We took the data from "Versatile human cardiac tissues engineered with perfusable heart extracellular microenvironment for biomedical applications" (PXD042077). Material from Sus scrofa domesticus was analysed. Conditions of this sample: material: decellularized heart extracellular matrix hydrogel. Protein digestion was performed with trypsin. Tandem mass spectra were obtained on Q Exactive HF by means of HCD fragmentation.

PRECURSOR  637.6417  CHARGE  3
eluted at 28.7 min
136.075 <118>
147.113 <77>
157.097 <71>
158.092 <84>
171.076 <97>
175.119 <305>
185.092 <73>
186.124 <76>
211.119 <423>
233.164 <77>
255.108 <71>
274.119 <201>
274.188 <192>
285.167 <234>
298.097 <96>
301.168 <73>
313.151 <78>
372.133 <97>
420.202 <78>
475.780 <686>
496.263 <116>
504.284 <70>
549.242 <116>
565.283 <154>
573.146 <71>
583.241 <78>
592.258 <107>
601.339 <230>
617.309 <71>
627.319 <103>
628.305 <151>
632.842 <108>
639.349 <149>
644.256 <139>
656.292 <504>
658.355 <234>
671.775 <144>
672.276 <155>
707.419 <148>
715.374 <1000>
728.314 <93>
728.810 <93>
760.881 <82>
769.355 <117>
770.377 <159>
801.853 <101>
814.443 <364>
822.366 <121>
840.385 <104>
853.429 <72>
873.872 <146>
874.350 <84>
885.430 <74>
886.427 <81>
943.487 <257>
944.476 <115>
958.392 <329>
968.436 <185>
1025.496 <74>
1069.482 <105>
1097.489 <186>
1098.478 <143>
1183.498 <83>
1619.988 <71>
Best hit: [Carbamidomethyl]-ARPNC[Carbamidomethyl]PSQEVGGPTEVR
Assignment confidence: medium, 70%
Measured neutral mass: 1909.903 Da
Fragment matches:
136.075 <118> <unknown>
147.113 <77> <unknown>
157.097 <71> <internal-VG>
158.092 <84> <y1-NH3>
171.076 <97> <unknown>
175.119 <305> <y1>
185.092 <73> <internal-PS>
186.124 <76> <unknown>
211.119 <423> <unknown>
233.164 <77> <unknown>
255.108 <71> <unknown>
274.119 <201> <unknown>
274.188 <192> <y2>
285.167 <234> <b2>
298.097 <96> <unknown>
301.168 <73> <y5(2+)>
313.151 <78> <internal-PSQ>
372.133 <97> <internal-PNC[Carbamidomethyl]>
420.202 <78> <unknown>
475.780 <686> <unknown>
496.263 <116> <b4>
504.284 <70> <y4>
549.242 <116> <b9(2+)>
565.283 <154> <unknown>
573.146 <71> <unknown>
583.241 <78> <unknown>
592.258 <107> <unknown>
601.339 <230> <y5>
617.309 <71> <unknown>
627.319 <103> <unknown>
628.305 <151> <unknown>
632.842 <108> <unknown>
639.349 <149> <unknown>
644.256 <139> <unknown>
656.292 <504> <b5>
658.355 <234> <y6>
671.775 <144> <unknown>
672.276 <155> <unknown>
707.419 <148> <unknown>
715.374 <1000> <y7>
728.314 <93> <unknown>
728.810 <93> <unknown>
760.881 <82> <unknown>
769.355 <117> <unknown>
770.377 <159> <unknown>
801.853 <101> <unknown>
814.443 <364> <y8>
822.366 <121> <b7-H2O>
840.385 <104> <b7>
853.429 <72> <unknown>
873.872 <146> <unknown>
874.350 <84> <unknown>
885.430 <74> <unknown>
886.427 <81> <unknown>
943.487 <257> <y9>
944.476 <115> <unknown>
958.392 <329> <unknown>
968.436 <185> <b8>
1025.496 <74> <unknown>
1069.482 <105> <a9>
1097.489 <186> <b9>
1098.478 <143> <unknown>
1183.498 <83> <unknown>
1619.988 <71> <unknown>